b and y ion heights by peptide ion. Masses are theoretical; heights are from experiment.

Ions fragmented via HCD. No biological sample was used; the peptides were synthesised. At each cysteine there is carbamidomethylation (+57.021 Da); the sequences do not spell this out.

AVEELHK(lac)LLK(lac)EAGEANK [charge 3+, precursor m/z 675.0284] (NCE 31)
> 131.081 7 <y2 2+>
> 147.113 54 <y1>
> 171.113 90 <b2>
> 259.632 1 <y5 2+>
> 261.156 40 <y2>
> 300.155 23 <b3>
> 332.193 42 <y3>
> 440.232 10 <b7 2+>
> 459.730 9 <y8 2+>
> 461.235 8 <y4>
> 518.257 69 <y5>
> 589.294 88 <y6>
> 653.374 15 <b10 2+>
> 679.341 11 <b6>
> 717.896 10 <b11 2+>
> 718.337 100 <y7>
> 741.402 24 <y12 2+>
> 753.414 5 <b12 2+>
> 781.925 2 <b13 2+>
> 797.944 3 <y13 2+>
> 846.446 1 <b14 2+>
> 862.465 23 <y14 2+>
> 879.457 44 <b7>
> 918.453 71 <y8>
> 926.986 49 <y15 2+>
> 992.541 71 <b8>
> 1031.537 26 <y9>
> 1105.625 45 <b9>
> 1144.621 9 <y10>
> 1305.741 12 <b10>
> 1344.737 15 <y11>

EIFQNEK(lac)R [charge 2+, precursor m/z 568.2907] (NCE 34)
> 175.119 42 <y1>
> 243.134 22 <b2>
> 373.693 3 <y5 2+>
> 375.235 28 <y2>
> 390.202 12 <b3>
> 447.227 7 <y6 2+>
> 504.278 20 <y3>
> 618.321 86 <y4>
> 746.379 61 <y5>
> 893.448 100 <y6>
> 1006.532 5 <y7>

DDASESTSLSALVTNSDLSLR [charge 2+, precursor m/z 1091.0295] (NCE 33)
> 175.119 27 <y1>
> 231.061 14 <b2>
> 288.203 11 <y2>
> 302.098 18 <b3>
> 375.235 21 <y3>
> 389.130 10 <b4>
> 488.319 41 <y4>
> 690.378 13 <y6>
> 804.421 24 <y7>
> 905.469 91 <y8>
> 1004.537 61 <y9>
> 1117.621 47 <y10>
> 1188.658 49 <y11>
> 1275.690 100 <y12>
> 1388.774 28 <y13>
> 1475.806 34 <y14>
> 1576.854 11 <y15>
> 1663.886 20 <y16>

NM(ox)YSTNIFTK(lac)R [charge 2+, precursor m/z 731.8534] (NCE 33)
> 175.119 32 <y1>
> 262.086 71 <b2>
> 375.235 9 <y2>
> 425.149 10 <b3>
> 476.283 26 <y3>
> 512.181 4 <b4>
> 623.351 58 <y4>
> 736.435 16 <y5>
> 850.478 35 <y6>
> 951.526 37 <y7>
> 1038.558 84 <y8>
> 1201.621 100 <y9>

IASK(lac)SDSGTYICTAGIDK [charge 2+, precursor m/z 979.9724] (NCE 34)
> 147.113 26 <y1>
> 185.128 42 <b2>
> 262.140 42 <y2>
> 432.245 52 <y4>
> 472.277 13 <b4>
> 503.282 44 <y5>
> 604.330 51 <y6>
> 792.864 100 <b15 2+>

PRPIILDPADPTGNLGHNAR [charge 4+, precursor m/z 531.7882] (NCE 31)
> 175.119 30 <y1>
> 232.653 1 <b4 2+>
> 246.156 8 <y2>
> 249.133 1 <y4 2+>
> 254.161 23 <b2>
> 277.643 1 <y5 2+>
> 289.195 12 <b5 2+>
> 334.185 1 <y6 2+>
> 345.737 5 <b6 2+>
> 346.181 7 <y10 3+>
> 351.214 1 <b3>
> 360.199 9 <y3>
> 384.523 1 <y11 3+>
> 391.207 2 <y7 2+>
> 403.250 28 <b7 2+>
> 419.718 15 <y8 2+>
> 440.553 40 <y13 3+>
> 451.777 5 <b8 2+>
> 464.298 32 <b4>
> 470.241 15 <y9 2+>
> 478.896 6 <y14 3+>
> 487.295 2 <b9 2+>
> 497.258 11 <y4>
> 518.768 100 <y10 2+>
> 554.279 38 <y5>
> 554.285 38 <y16 3+>
> 576.281 25 <y11 2+>
> 577.382 62 <b5>
> 611.800 14 <y12 2+>
> 624.331 1 <y18 3+>
> 660.326 33 <y13 2+>
> 667.363 16 <y6>
> 676.364 1 <y19 3+>
> 690.466 22 <b6>
> 717.840 6 <y14 2+>
> 774.382 6 <y15 2+>
> 781.406 8 <y7>
> 805.493 70 <b7>
> 838.428 20 <y8>
> 939.476 12 <y9>
> 973.583 1 <b9>
> 1036.528 21 <y10>
> 1088.610 5 <b10>
> 1151.555 5 <y11>
> 1185.663 1 <b11>
> 1319.645 1 <y13>

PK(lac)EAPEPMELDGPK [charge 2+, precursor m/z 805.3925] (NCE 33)
> 147.113 54 <y1>
> 244.166 11 <y2>
> 298.176 91 <b2>
> 301.187 43 <y3>
> 416.214 14 <y4>
> 427.219 73 <b3>
> 498.256 40 <b4>
> 529.298 14 <y5>
> 658.341 9 <y6>
> 724.351 29 <b6>
> 886.434 51 <y8>
> 952.444 7 <b8>
> 1112.529 100 <y10>
> 1183.566 45 <y11>
> 1312.609 36 <y12>

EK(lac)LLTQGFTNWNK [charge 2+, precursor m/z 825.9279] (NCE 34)
> 147.113 22 <y1>
> 261.156 30 <y2>
> 330.166 100 <b2>
> 443.250 54 <b3>
> 447.235 25 <y3>
> 556.334 4 <b4>
> 561.278 26 <y4>
> 662.326 25 <y5>
> 809.394 8 <y6>
> 866.416 60 <y7>
> 994.474 19 <y8>
> 1095.522 74 <y9>
> 1208.606 38 <y10>
> 1321.690 28 <y11>

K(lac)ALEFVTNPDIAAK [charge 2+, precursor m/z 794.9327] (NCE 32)
> 147.113 80 <y1>
> 218.150 6 <y2>
> 272.160 100 <b2>
> 289.187 29 <y3>
> 364.701 2 <y7 2+>
> 385.245 59 <b3>
> 402.271 18 <y4>
> 431.239 2 <b7 2+>
> 514.287 13 <b4>
> 538.293 1 <y10 2+>
> 614.351 64 <y6>
> 650.843 17 <b11 2+>
> 661.356 17 <b5>
> 686.361 4 <b12 2+>
> 728.394 18 <y7>
> 760.424 13 <b6>
> 829.441 40 <y8>
> 928.510 38 <y9>
> 975.515 5 <b8>
> 1075.578 30 <y10>
> 1187.594 1 <b10>
> 1204.621 24 <y11>
> 1300.678 2 <b11>
> 1317.705 28 <y12>
> 1388.742 1 <y13>

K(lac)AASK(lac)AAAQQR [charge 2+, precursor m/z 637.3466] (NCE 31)
> 175.119 100 <y1>
> 272.160 52 <b2>
> 303.178 8 <y2>
> 343.198 39 <b3>
> 422.735 3 <y7 2+>
> 431.236 8 <y3>
> 501.770 1 <y9 2+>
> 502.273 23 <y4>
> 537.289 3 <y10 2+>
> 550.291 3 <b10 2+>
> 573.310 57 <y5>
> 630.346 3 <b5>
> 644.347 53 <y6>
> 844.464 9 <y7>
> 931.496 39 <y8>
> 971.516 2 <b9>
> 1002.533 60 <y9>
> 1073.570 22 <y10>